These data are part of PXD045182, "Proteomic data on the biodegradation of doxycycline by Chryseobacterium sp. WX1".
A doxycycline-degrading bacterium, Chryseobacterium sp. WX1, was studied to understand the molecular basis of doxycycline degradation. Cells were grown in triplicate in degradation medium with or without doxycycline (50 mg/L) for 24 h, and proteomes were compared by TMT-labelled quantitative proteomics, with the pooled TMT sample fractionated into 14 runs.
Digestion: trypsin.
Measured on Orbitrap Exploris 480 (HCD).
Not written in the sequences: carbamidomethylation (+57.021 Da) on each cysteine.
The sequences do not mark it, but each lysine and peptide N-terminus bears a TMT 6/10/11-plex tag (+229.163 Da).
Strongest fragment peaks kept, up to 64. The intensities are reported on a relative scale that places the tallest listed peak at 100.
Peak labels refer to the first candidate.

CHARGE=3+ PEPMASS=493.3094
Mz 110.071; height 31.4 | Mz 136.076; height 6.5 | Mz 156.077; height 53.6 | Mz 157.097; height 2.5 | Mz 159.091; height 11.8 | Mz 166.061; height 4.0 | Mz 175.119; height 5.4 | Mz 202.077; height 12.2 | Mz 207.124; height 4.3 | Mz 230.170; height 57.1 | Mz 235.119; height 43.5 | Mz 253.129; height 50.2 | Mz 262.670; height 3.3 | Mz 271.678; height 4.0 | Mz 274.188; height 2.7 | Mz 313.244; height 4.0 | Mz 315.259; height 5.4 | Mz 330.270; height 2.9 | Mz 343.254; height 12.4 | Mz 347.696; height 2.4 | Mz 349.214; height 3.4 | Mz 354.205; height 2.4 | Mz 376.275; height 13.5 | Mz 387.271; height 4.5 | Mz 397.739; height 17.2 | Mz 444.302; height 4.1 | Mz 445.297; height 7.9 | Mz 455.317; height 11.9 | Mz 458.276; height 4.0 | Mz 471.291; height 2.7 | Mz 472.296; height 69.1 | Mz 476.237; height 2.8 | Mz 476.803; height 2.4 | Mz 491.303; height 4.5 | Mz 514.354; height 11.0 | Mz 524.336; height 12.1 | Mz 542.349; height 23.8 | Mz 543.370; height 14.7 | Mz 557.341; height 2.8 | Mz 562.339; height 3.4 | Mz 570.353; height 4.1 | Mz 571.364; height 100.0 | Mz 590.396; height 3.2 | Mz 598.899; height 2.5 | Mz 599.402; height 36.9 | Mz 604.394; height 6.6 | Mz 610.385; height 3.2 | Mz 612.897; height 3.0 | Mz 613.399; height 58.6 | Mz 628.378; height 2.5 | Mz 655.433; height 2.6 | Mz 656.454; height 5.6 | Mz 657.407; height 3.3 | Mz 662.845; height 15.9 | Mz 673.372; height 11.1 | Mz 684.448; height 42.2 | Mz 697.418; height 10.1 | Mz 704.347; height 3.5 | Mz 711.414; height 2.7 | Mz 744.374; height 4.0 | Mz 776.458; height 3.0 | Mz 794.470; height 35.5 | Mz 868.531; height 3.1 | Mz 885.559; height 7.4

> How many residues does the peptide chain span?
The peptide has 9 residues.

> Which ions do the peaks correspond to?
156.077 is y1, 253.129 is y2, 610.385 is y3, 697.418 is y4, 349.214 is y4(2+), 794.470 is y5, 397.739 is y5(2+), 343.254 is b1, 472.296 is b2, 571.364 is b3, 684.448 is b4, 868.531 is b6, 613.399 is b7(2+), 235.119 is y2-18, 776.458 is y5-18, 604.394 is b7-18(2+), 315.259 is a1, 444.302 is a2, 543.370 is a3, 656.454 is a4, 445.297 is SK internal, 455.317 is KP internal, 524.336 is PSK-18 internal, 542.349 is PSK internal, 655.433 is IPSK internal, 110.071 is imm(H), 230.170 is tag ion

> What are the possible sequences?
IEVIPSKPH, 99%